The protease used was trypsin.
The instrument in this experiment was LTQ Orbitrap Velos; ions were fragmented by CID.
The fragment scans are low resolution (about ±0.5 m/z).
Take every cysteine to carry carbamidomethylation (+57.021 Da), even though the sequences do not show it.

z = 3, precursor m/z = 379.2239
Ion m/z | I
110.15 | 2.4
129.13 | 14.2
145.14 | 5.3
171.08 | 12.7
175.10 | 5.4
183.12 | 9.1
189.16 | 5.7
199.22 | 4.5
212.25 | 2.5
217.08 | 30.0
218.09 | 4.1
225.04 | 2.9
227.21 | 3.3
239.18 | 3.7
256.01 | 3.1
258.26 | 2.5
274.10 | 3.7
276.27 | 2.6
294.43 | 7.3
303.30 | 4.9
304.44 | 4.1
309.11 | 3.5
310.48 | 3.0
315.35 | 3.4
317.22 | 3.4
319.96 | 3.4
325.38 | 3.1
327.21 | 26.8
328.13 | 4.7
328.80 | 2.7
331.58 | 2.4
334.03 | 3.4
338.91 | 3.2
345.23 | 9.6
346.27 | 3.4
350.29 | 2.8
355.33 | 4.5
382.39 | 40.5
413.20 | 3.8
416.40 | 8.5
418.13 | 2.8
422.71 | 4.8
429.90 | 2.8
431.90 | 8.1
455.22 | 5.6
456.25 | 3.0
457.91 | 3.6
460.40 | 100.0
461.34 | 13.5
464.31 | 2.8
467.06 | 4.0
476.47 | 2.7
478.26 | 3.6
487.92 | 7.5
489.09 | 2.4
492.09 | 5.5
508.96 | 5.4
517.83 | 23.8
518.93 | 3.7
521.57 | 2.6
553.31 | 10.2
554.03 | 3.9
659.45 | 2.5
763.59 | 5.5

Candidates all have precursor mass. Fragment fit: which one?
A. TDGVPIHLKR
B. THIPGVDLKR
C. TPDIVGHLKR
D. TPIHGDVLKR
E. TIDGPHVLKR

It's A: TDGVPIHLKR. Matches among the b and y ions: 12 for A, 7 for B, 7 for C, 9 for D and 7 for E.

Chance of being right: 99%
Fragment matches: y1 = 175.10, y2 = 303.30, y3 = 416.40, y4 = 553.31, y6 = 763.59, y6(2+) = 382.39, y7(2+) = 431.90, y8(2+) = 460.40, y9(2+) = 517.83, b2 = 217.08, b3 = 274.10, a2 = 189.16, a4 = 345.23, immonium H = 110.15